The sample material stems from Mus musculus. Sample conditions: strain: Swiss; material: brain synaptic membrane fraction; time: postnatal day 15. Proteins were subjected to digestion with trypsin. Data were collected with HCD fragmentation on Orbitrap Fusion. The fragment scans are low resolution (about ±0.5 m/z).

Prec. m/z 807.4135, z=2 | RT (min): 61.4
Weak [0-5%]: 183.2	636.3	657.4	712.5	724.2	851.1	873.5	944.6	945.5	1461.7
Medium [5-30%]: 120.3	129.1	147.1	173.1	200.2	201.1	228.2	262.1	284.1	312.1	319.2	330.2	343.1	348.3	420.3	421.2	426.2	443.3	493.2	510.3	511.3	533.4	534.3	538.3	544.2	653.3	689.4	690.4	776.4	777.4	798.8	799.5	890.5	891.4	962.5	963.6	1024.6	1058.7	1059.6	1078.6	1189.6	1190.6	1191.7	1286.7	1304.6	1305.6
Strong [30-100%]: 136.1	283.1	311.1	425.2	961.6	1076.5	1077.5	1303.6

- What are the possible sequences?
  #1 YFNIDANSGVITTAK, 99%

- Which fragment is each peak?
  147.1 y1 +K | 319.2 y3 +TA | 420.3 y4 +T | 533.4 y5 +I | 689.4 y7 +GV | 776.4 y8 +S | 890.5 y9 +N | 961.6 y10 +A | 1076.5 y11 +D | 1189.6 y12 +I | 1303.6 y13 +N | 311.1 b2 +YF | 425.2 b3 +N | 538.3 b4 +I | 653.3 b5 +D | 724.2 b6 +A | 129.1 y1-18 | 200.2 y2-18 | 873.5 y9-17 | 944.6 y10-17 | 1059.6 y11-17 | 1286.7 y13-17 | 636.3 b5-17 | 283.1 a2 | 510.3 a4 | 421.2 y4 13C | 426.2 b3 13C | 534.3 y5 13C | 690.4 y7 13C | 777.4 y8 13C | 891.4 y9 13C | 962.5 y10 13C | 1077.5 y11 13C | 1190.6 y12 13C | 1304.6 y13 13C